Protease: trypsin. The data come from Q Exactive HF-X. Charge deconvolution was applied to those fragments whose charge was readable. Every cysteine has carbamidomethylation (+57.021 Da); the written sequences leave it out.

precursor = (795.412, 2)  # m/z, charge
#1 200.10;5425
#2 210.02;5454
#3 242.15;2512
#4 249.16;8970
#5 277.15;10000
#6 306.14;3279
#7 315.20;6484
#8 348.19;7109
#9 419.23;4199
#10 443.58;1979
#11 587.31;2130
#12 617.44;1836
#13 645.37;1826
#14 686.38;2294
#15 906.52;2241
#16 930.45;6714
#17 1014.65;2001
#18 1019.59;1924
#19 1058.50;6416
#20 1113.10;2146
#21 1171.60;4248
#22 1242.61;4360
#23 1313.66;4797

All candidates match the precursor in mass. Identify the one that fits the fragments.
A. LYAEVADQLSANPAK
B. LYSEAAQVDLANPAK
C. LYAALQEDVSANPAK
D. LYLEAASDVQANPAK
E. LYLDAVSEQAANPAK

C. Ion matches (b and y): 6 for A, 3 for B, 11 for C, 3 for D and 3 for E.

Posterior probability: 0.99
Interpreted peaks:
| m/z | ion |
|---|---|
| 277.15 | b2 |
| 249.16 | a2 |
| 348.19 | b3 |
| 930.45 | y9 |
| 315.20 | y3 |
| 1058.50 | y10 |
| 1313.66 | y13 |
| 1242.61 | y12 |
| 1171.60 | y11 |
| 419.23 | b4 |
| 306.14 | int YAA |
| 242.15 | int LQ |
| 686.38 | y7 |
| 587.31 | y6 |